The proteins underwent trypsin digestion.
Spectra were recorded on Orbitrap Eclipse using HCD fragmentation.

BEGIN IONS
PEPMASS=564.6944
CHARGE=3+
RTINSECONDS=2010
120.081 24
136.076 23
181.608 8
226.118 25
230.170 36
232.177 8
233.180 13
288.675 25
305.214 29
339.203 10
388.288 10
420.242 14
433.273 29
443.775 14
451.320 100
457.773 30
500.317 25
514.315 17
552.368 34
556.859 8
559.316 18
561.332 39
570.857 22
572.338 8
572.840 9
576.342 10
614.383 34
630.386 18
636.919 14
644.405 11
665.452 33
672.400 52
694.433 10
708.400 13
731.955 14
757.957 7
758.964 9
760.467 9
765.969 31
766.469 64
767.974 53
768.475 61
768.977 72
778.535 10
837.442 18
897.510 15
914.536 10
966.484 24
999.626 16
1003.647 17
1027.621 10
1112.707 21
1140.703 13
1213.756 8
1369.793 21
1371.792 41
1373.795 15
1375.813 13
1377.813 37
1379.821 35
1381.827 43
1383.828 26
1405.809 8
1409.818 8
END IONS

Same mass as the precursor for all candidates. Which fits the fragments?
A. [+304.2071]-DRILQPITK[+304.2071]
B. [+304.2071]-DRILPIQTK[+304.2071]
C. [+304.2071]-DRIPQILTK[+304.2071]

It's C: [+304.2071]-DRIPQILTK[+304.2071]. How many b and y ions does each candidate match? 12 for A, 9 for B and 15 for C.

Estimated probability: 0.99
Annotated peaks:
b2++: 288.675
tag ion: 305.214
IPQ internal: 339.203
b1: 420.242
y1: 451.320
b5++: 457.773
b6++: 514.315
y2: 552.368
b2-NH3: 559.316
b7++: 570.857
b2: 576.342
y8++: 636.919
y3: 665.452
b3-NH3: 672.400
b4-H2O: 768.475
y4: 778.535
b5-NH3: 897.510
b5: 914.536
a6: 999.626
y6: 1003.647
b6: 1027.621
a7: 1112.707
b7: 1140.703